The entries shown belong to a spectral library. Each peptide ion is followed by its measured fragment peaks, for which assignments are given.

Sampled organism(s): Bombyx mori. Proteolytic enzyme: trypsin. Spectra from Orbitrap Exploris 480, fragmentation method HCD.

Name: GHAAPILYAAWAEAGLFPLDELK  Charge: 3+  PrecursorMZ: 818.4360
Peak: 988.528 / 100
Peak: 875.443 / 82
Peak: 550.180 / 82
Peak: 714.404 / 50 y6
Peak: 178.087 / 48
Peak: 728.374 / 44
Peak: 965.523 / 43 b10
Peak: 1031.578 / 30 y9
Peak: 660.385 / 28 b7
Peak: 321.109 / 26
Peak: 861.475 / 26 y7
Peak: 649.250 / 26
Peak: 1087.596 / 23
Peak: 565.310 / 22
Peak: 452.226 / 22
Peak: 447.746 / 21 b9^2
Peak: 412.228 / 20 b8^2
Peak: 1316.671 / 18
Peak: 303.099 / 16
Peak: 1202.623 / 15
Peak: 894.483 / 14 b9
Peak: 823.444 / 13 b8
Peak: 455.214 / 12 internal PLDE
Peak: 1102.613 / 12 y10
Peak: 1231.664 / 12 y11
Peak: 293.114 / 12
Peak: 532.171 / 11
Peak: 175.119 / 11
Peak: 604.223 / 10
Peak: 621.248 / 10
Peak: 337.163 / 10 b4
Peak: 1302.696 / 10 y12
Peak: 435.144 / 10
Peak: 483.265 / 9 b10^2
Peak: 533.154 / 9
Peak: 1431.693 / 8
Peak: 762.330 / 8
Peak: 258.126 / 8
Peak: 547.299 / 8 b6
Peak: 289.161 / 7
Estimated confidence: near certain, 99%

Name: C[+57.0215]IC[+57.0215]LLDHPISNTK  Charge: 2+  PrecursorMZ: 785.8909
Peak: 246.128 / 100 a2
Peak: 659.374 / 42 y6
Peak: 434.154 / 36 b3
Peak: 274.123 / 35 b2
Peak: 1297.661 / 29 y11
Peak: 1024.546 / 21 y9
Peak: 796.433 / 20 y7
Peak: 911.462 / 19 y8
Peak: 449.237 / 13 y4
Peak: 1137.631 / 13 y10
Peak: 649.333 / 11 y11^2
Peak: 778.421 / 10 y7-H2O
Peak: 912.429 / 10
Peak: 547.238 / 10 b4
Peak: 343.144 / 9
Peak: 248.161 / 9 y2
Peak: 777.381 / 8 precursor-NH3^2
Peak: 456.229 / 8 y8^2
Peak: 918.471 / 7
Peak: 1280.642 / 7 y11-NH3
Peak: 639.297 / 6
Peak: 155.118 / 6
Peak: 776.877 / 6
Peak: 201.125 / 6 internal IS
Peak: 849.442 / 6
Peak: 502.236 / 6 internal C[+57.0215]LLD
Peak: 387.207 / 5 internal IC[+57.0215]L
Peak: 768.467 / 5
Peak: 698.836 / 5
Peak: 884.409 / 5
Peak: 362.206 / 5 y3
Peak: 253.094 / 5 internal DH
Peak: 183.113 / 5 internal IS-H2O
Peak: 161.039 / 4
Peak: 1299.616 / 4
Peak: 175.119 / 4
Peak: 415.235 / 4
Peak: 338.183 / 4
Peak: 562.323 / 4 y5
Peak: 244.167 / 4
Estimated confidence: near certain, 99%

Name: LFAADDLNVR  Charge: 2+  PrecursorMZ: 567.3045
Peak: 120.081 / 100 imm(F)
Peak: 136.076 / 71
Peak: 873.445 / 63 y8
Peak: 233.165 / 49 a2
Peak: 129.103 / 33
Peak: 243.077 / 30
Peak: 199.181 / 28
Peak: 802.408 / 28 y7
Peak: 147.113 / 26
Peak: 261.160 / 24 b2
Peak: 310.177 / 22
Peak: 130.087 / 19
Peak: 175.119 / 18 y1
Peak: 501.317 / 16 y4
Peak: 731.372 / 16 y6
Peak: 637.316 / 15
Peak: 906.435 / 13
Peak: 616.345 / 13 y5
Peak: 1020.505 / 12 y9
Peak: 157.134 / 12
Peak: 227.176 / 9
Peak: 185.129 / 9
Peak: 558.246 / 8
Peak: 811.383 / 8
Peak: 493.220 / 7
Peak: 312.179 / 7
Peak: 209.092 / 6
Peak: 724.345 / 6
Peak: 215.083 / 5
Peak: 191.119 / 5 internal FA-CO
Peak: 187.088 / 5
Peak: 409.249 / 5
Peak: 251.151 / 5
Peak: 540.257 / 5
Peak: 332.199 / 5 b3
Peak: 219.150 / 5
Peak: 1143.486 / 5
Peak: 266.160 / 4
Peak: 181.098 / 4
Peak: 219.114 / 4 internal FA
Estimated confidence: near certain, 99%

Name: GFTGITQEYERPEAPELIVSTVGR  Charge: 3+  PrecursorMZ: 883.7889
Peak: 820.441 / 100
Peak: 1087.569 / 93 y19^2
Peak: 1037.042 / 31 y18^2
Peak: 1172.618 / 28 y21^2
Peak: 345.156 / 26 b4-H2O
Peak: 973.006 / 25 y17^2
Peak: 908.488 / 24 y16^2
Peak: 1089.042 / 23
Peak: 866.445 / 23
Peak: 205.098 / 21 b2
Peak: 1144.610 / 19 y20^2+i
Peak: 618.361 / 19 y6
Peak: 1070.622 / 16 y10
Peak: 1223.138 / 16 y22^2
Peak: 1028.526 / 14 y18-NH3^2
Peak: 363.168 / 14 b4
Peak: 762.438 / 13 y14^2
Peak: 519.291 / 12 y5
Peak: 1367.754 / 12 y13
Peak: 698.375 / 11
Peak: 448.257 / 11 a5
Peak: 731.445 / 11 y7
Peak: 1144.115 / 11 y20^2
Peak: 406.171 / 10
Peak: 187.144 / 10 internal IT-CO
Peak: 634.380 / 9
Peak: 819.437 / 9
Peak: 826.956 / 9 y15^2
Peak: 1079.053 / 9 y19-NH3^2
Peak: 292.130 / 8
Peak: 430.247 / 8
Peak: 306.147 / 8 b3
Peak: 227.103 / 8 internal PE
Peak: 844.533 / 8 y8
Peak: 389.146 / 7
Peak: 874.934 / 7
Peak: 1141.671 / 7 y11
Peak: 875.420 / 7
Peak: 215.139 / 7 internal IT
Peak: 476.254 / 7 b5
Estimated confidence: near certain, 99%

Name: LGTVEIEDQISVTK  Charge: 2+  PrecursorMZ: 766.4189
Peak: 1161.605 / 100 y10
Peak: 919.475 / 87 y8
Peak: 1032.559 / 82 y9
Peak: 1076.554 / 70
Peak: 254.151 / 60 b3-H2O
Peak: 173.129 / 58 internal TV-CO
Peak: 434.263 / 57 y4
Peak: 272.161 / 54 b3
Peak: 325.225 / 43
Peak: 916.525 / 42
Peak: 1204.611 / 42
Peak: 790.433 / 40 y7
Peak: 248.162 / 38 y2
Peak: 894.449 / 37
Peak: 201.124 / 36 internal TV
Peak: 175.119 / 35
Peak: 744.442 / 35
Peak: 215.103 / 34
Peak: 171.113 / 32 b2
Peak: 187.108 / 30 internal SV
Peak: 815.483 / 29
Peak: 1143.597 / 27 y10-H2O
Peak: 240.136 / 25
Peak: 1260.666 / 24 y11
Peak: 482.264 / 23 b5-H2O
Peak: 242.151 / 23 internal QI
Peak: 1007.525 / 22
Peak: 748.386 / 22
Peak: 353.221 / 21 b4-H2O
Peak: 229.119 / 21 internal VE
Peak: 593.806 / 20
Peak: 657.409 / 19
Peak: 387.188 / 18 internal GTVE
Peak: 675.409 / 18 y6
Peak: 547.347 / 17 y5
Peak: 343.236 / 17
Peak: 1187.592 / 16
Peak: 226.156 / 15
Peak: 486.220 / 15 internal IEDQ
Peak: 373.135 / 15 internal EDQ
Estimated confidence: near certain, 99%

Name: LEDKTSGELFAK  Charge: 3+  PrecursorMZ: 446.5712
Peak: 207.113 / 100
Peak: 244.166 / 86
Peak: 147.113 / 53 y1
Peak: 657.359 / 30
Peak: 175.119 / 26
Peak: 199.181 / 23
Peak: 665.315 / 21
Peak: 763.449 / 21
Peak: 345.197 / 18
Peak: 852.449 / 15 y8
Peak: 215.139 / 15 a2
Peak: 301.116 / 15
Peak: 226.156 / 13
Peak: 662.405 / 13
Peak: 272.173 / 12
Peak: 778.398 / 12
Peak: 486.268 / 11
Peak: 244.098 / 11
Peak: 614.331 / 11
Peak: 218.151 / 11 y2
Peak: 226.120 / 11
Peak: 751.404 / 10 y7
Peak: 162.092 / 10
Peak: 235.108 / 10
Peak: 577.312 / 10
Peak: 365.220 / 9 y3
Peak: 158.094 / 8
Peak: 476.263 / 8
Peak: 260.198 / 8
Peak: 414.273 / 7
Peak: 197.129 / 7
Peak: 640.332 / 7
Peak: 664.375 / 7 y6
Peak: 169.134 / 7
Peak: 244.132 / 6
Peak: 603.808 / 6 y11-H2O^2
Peak: 355.202 / 6
Peak: 543.319 / 6
Peak: 388.199 / 6
Peak: 273.159 / 6
Estimated confidence: near certain, 99%